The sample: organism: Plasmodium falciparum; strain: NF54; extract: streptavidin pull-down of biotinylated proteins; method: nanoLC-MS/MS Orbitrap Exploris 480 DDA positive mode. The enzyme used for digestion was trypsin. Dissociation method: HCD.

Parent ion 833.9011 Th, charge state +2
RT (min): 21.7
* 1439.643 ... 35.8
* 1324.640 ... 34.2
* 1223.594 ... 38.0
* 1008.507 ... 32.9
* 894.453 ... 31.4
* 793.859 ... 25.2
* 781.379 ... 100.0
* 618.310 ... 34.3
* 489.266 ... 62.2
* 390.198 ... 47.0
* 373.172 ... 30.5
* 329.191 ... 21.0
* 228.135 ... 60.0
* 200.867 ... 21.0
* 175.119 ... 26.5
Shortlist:
- INDTNTNIYEVQDK, almost certain
Modifications: none
Precursor error: +1.8 ppm
Matched intensity: 84%
Bond coverage: 9 of 13
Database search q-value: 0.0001
Precursor neutral mass: 1665.788 Da
Peak labels:
390.198: y3
489.266: y4
618.310: y5
781.379: y6
894.453: y7
1008.507: y8
1223.594: y10
1324.640: y11
1439.643: y12
228.135: b2
373.172: y3-17